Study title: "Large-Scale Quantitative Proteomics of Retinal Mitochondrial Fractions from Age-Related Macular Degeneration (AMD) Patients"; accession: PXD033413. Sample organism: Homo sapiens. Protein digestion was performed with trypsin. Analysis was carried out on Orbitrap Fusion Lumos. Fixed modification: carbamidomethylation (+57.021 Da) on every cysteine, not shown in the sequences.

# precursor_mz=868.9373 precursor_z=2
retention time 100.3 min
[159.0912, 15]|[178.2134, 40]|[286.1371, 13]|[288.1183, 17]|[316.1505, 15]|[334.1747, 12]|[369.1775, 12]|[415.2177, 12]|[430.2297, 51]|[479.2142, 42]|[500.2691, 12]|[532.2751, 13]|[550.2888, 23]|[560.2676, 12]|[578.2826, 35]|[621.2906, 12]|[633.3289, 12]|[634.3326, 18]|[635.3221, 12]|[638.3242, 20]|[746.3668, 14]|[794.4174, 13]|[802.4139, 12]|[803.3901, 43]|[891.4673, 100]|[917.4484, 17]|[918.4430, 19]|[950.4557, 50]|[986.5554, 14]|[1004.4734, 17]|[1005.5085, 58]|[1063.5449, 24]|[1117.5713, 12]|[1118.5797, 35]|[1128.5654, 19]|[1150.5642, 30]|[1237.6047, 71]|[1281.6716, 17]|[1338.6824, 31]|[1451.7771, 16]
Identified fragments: 430.2297 = y4, 746.3668 = y8, 803.3901 = y9 +G, 950.4557 = y10 +F, 1063.5449 = y11 +L, 532.2751 = y11++, 1150.5642 = y12 +S, 1237.6047 = y13 +S, 286.1371 = b3 +LGN[+0.9840], 500.2691 = b5 +TI, 316.1505 = y3-NH3, 369.1775 = b4-H2O, 917.4484 = b9-NH3
Candidate: LGN[+0.9840]TISSLFGGGTTPDAK
Assignment confidence: 0.85
Next best: another sequence or form, 0.15
Modified residues: deamidation on N3; Molecular formula: C75H121N19O28; Calculated mass: 1735.8628 Da; Error: -1.6 ppm; Intensity explained: 36%; Backbone bonds with an ion: 8 of 17; Taxon: Homo sapiens